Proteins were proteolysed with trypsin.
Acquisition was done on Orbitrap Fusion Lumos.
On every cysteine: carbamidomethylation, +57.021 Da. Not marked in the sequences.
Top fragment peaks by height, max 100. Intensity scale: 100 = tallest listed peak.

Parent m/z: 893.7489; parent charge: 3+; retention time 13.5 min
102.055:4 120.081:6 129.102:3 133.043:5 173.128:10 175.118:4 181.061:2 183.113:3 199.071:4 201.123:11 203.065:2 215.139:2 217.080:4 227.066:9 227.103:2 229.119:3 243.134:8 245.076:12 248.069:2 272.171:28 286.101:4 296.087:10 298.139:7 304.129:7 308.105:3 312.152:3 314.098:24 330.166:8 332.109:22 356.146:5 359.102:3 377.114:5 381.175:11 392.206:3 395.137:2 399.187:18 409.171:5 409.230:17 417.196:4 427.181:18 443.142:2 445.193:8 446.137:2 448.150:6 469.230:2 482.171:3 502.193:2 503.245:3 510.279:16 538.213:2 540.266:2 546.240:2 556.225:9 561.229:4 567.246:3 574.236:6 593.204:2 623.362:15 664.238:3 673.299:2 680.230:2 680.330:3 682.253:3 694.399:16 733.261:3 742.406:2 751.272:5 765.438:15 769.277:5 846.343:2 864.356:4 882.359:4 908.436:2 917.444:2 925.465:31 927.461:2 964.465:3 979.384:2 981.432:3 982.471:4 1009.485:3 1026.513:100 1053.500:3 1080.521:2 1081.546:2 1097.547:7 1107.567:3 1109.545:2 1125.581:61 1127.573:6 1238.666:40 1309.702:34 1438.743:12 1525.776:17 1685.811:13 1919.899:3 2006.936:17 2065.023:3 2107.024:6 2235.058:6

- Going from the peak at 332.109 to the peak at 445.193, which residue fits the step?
  The observed gap, 113.084, agrees with the residue mass of leucine or isoleucine (L/I), 113.084.

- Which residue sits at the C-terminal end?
  Arginine (R).

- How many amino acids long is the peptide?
  A total of 24 residues.

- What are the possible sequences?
  EDSLEVSSFCSEALVTCAALTHPR (0.99)

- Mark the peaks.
  102.055,a1
120.081,imm F
133.043,imm C(cam)
173.128,SL-CO internal
175.118,y1
183.113,SL-H2O internal
201.123,SL internal
203.065,DS internal
215.139,LT internal
217.080,a2
227.066,b2-H2O
229.119,EV internal
243.134,LE internal
245.076,b2
248.069,CS internal
272.171,y2
308.105,FC internal
312.152,SLE-H2O internal
314.098,b3-H2O
330.166,SLE internal
332.109,b3
359.102,CSE-H2O internal
377.114,CSE internal
392.206,y3-NH3
395.137,SFC internal
409.230,y3
417.196,a4
427.181,b4-H2O
445.193,b4
448.150,CSEA internal
482.171,SSFC internal
510.279,y4
546.240,a5
556.225,b5-H2O
574.236,b5
623.362,y5
673.299,b6
694.399,y6
765.438,y7
908.436,y8-NH3
925.465,y8
1009.485,y9-NH3
1026.513,y9
1053.500,y19^2+
1107.567,y10-H2O
1125.581,y10
1238.666,y11
1309.702,y12
1438.743,y13
1525.776,y14
1685.811,y15
1919.899,y17
2006.936,y18
2235.058,y20